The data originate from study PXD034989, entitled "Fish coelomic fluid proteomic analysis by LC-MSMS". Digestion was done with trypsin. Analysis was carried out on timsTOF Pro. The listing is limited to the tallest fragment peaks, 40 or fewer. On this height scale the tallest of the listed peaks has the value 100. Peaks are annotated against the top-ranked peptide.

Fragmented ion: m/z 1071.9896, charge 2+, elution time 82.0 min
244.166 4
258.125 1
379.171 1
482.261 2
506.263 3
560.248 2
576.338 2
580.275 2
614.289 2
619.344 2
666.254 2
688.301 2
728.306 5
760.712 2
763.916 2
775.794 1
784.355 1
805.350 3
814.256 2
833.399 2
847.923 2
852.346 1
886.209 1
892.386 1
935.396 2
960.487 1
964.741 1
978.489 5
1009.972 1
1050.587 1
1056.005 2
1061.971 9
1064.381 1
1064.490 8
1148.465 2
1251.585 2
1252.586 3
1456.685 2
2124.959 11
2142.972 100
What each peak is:
y2 +PK 244.166
y4 +FD 506.263
y5 +I 619.344
y8 +PDF 978.489
y11 +SGE 1251.585
b6 688.301
b8 +GF 892.386
y8-H2O 960.487
b7-NH3 728.306
b11-NH3 1148.465
precursor 2142.972
Assignment: QQASC(cam)LGFSGEPDFIFDPK
How sure: 0.90
Other candidates: none
PTMs: carbamidomethylation on C5 | Formula: C96H139N23O31S | Mass error: -3.8 ppm | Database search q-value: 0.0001 | Measured neutral mass: 2141.965 Da | Residues the ladder does not order: Q1-L6, G7-F8, S9-E11, P12-F14, F16-D17, P18-K19